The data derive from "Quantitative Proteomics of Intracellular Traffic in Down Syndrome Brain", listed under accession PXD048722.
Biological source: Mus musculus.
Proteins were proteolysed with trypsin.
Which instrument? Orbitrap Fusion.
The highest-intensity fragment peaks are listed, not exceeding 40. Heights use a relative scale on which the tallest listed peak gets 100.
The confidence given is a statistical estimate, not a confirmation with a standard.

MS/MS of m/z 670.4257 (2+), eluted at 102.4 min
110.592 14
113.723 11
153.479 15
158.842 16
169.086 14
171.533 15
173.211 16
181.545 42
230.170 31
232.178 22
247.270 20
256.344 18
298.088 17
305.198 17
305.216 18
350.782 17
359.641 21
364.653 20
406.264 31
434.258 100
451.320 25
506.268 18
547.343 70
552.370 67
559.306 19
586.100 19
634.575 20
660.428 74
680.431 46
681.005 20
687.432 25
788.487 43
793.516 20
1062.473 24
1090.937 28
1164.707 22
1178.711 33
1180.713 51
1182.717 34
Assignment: [+304.2071]-ELLSAAK[+304.2071]
Reliability: 0.80
Could also be: nothing close
Fragment annotation:
  305.216 cleaved tag
  406.264 a1
  434.258 b1
  451.320 y1
  547.343 b2
  660.428 b3
  680.431 y4
  793.516 y5